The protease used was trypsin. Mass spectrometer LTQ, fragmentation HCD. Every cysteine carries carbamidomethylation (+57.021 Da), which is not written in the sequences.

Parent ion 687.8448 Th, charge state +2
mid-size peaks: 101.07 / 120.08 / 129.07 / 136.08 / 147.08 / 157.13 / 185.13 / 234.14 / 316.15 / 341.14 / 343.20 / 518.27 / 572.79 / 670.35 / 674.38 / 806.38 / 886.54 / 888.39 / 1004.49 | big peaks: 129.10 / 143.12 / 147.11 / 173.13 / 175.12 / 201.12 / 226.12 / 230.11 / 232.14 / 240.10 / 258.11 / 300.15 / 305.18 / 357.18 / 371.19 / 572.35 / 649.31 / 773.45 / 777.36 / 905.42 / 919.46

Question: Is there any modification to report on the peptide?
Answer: No, there is none to report.

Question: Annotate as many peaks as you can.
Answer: Imm-Q = 101.07; a2 = 157.13; y1 = 175.12; b2 = 185.13; internal ADA = 258.11; b3 = 300.15; y6-H2O 2+ = 316.15; a4 = 343.20; internal ADAV = 357.18; b4 = 371.19; y5 = 518.27; y6 = 649.31; y7 = 777.36; y8 = 905.42; y9 = 1004.49

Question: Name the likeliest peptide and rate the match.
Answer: IADAVQQMANASR (prob. 0.99)

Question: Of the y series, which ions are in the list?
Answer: y1, y5, y6, y7, y8 and y9.